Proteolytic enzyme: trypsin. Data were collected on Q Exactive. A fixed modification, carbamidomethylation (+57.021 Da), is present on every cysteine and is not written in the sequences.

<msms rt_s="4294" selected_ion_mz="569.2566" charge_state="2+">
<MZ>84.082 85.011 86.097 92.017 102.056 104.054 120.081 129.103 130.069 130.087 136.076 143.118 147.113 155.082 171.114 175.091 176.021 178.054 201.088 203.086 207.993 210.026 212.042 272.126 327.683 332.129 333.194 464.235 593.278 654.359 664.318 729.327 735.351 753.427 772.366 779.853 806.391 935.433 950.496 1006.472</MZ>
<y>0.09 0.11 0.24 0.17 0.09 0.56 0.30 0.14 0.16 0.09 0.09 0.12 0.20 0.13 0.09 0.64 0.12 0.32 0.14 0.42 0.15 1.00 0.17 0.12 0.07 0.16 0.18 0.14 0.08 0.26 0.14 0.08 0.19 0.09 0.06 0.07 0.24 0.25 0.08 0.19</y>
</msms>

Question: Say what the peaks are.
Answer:
84.082  imm. K-NH3
102.056  imm. E
104.054  imm. M
129.103  y1-H2O
130.087  y1-NH3
147.113  y1
175.091  a2
201.088  internal AE
203.086  b2
272.126  internal AEA
332.129  b3
333.194  y2
464.235  y3
593.278  y4
664.318  y5
735.351  y6
806.391  y7
935.433  y8
1006.472  y9

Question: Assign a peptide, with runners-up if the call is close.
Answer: MAEAAAEMWK, 0.99

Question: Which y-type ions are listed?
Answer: y1, y2, y3, y4, y5, y6, y7, y8 and y9.

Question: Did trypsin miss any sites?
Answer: Count: 0.

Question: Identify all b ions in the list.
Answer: b2 and b3.

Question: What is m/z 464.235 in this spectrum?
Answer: m/z 464.235 is assigned as y3, that is, the last 3 residues (MWK), charge 1+.